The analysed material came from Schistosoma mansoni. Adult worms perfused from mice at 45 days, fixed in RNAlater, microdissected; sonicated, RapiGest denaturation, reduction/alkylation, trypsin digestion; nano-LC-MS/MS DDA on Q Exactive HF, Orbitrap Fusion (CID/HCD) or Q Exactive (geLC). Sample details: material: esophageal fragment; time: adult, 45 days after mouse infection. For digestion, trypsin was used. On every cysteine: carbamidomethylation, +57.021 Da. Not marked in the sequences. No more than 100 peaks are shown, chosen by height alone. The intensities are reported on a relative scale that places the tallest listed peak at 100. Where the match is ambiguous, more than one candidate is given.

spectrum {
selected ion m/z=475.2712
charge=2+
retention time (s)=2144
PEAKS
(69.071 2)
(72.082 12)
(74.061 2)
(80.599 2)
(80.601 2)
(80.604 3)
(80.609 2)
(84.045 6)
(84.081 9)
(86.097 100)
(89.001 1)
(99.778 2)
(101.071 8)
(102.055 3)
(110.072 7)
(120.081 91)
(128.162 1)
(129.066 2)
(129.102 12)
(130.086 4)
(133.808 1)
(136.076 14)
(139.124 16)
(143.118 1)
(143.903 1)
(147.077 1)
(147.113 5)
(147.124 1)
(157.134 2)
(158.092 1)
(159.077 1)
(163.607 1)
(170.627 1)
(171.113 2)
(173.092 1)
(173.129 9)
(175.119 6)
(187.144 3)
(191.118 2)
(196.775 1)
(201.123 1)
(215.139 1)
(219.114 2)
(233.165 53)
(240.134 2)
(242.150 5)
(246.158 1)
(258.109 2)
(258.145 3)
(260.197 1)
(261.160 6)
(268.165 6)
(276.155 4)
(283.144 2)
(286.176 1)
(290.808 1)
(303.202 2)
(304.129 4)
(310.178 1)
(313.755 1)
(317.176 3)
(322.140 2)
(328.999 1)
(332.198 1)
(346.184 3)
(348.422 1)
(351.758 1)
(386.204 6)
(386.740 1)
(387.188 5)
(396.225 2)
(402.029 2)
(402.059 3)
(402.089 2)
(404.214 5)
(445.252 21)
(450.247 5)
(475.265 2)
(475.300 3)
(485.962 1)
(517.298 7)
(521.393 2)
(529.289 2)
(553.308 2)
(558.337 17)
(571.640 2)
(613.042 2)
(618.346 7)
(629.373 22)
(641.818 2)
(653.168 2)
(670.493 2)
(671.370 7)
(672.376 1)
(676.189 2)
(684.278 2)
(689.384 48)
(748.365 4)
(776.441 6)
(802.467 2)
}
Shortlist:
1) FIATLQEK [secure, 99%]
PTMs: none
Formula: C44H72N10O13
Error: -0.2 ppm
Explained intensity: 64%
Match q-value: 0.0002
Protein match: Prolyl endopeptidase (W8GKU3)
Location: 654-661
Observed mass: 948.528 Da
Peak identities: imm. L/I at 86.10, imm. F at 120.08, a2 at 233.17, y6 at 689.38, y1-H2O at 129.10, imm. K-NH3 at 84.08, imm. Q at 101.07, y5 at 618.35, y4 at 517.30, y6-H2O at 671.37, b2 at 261.16, imm. E-H2O at 84.05, y3-H2O at 386.20, int IAT-H2O at 268.17, y1 at 147.11, y3 at 404.21, int LQ at 242.15, y3-NH3 at 387.19, y1-NH3 at 130.09, y2 at 276.16, y2-H2O at 258.15, int TL-CO at 187.14, imm. E at 102.06, y7 at 802.47, imm. T at 74.06, int QE at 258.11, int IAT at 286.18, int AT at 173.09, int TL at 215.14, y6-H2O isotope at 672.38, b3 at 332.20
Probably mixed in: SSFAIVNGR (2+), giving y1 at 175.12, b3 at 322.14, y3 at 346.18, y4 at 445.25, y5 at 558.34, y6 at 629.37, y7 at 776.44